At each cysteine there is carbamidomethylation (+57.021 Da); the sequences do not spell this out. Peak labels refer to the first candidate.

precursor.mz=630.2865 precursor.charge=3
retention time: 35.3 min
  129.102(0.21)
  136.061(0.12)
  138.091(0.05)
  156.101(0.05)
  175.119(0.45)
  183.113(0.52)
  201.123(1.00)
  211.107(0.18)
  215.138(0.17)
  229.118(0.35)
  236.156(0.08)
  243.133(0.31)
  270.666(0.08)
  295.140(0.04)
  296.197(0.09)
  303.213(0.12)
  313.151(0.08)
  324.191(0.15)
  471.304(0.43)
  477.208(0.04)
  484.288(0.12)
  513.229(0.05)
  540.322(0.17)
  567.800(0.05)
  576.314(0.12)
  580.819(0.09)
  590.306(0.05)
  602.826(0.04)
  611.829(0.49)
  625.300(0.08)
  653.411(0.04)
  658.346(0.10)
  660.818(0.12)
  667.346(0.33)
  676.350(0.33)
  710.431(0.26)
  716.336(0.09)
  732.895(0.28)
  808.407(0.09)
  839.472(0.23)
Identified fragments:
175.119 y1
303.213 y2
471.304 y4
236.156 y4^2
808.407 y7
229.118 b2
540.322 y5-H3PO4
270.666 y5-H3PO4^2
653.411 y6-H3PO4
710.431 y7-H3PO4
839.472 y8-H3PO4
484.288 y9-H3PO4^2
625.300 y11-H3PO4^2
660.818 y12-H3PO4^2
211.107 b2-H2O
324.191 b3-H2O
201.123 a2
215.138 int IE-CO
243.133 int IE
Peptide matches:
- EVIEAS[+79.9663]DKEGLS[+79.9663]PAKR [very high, 99%]
Mods: phosphorylation on S6 and phosphorylation on S12; Monoisotopic mass: 1887.8380 Da; Error: -0.2 ppm; Backbone bonds with an ion: 5 of 15; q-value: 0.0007; Precursor neutral mass: 1887.838 Da

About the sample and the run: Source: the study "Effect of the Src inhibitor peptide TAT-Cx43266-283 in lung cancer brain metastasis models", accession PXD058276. Species of origin: Mus musculus. Sample details: extract: phosphopeptides (titanium dioxide enrichment). Digested with trypsin. Spectra from Q Exactive.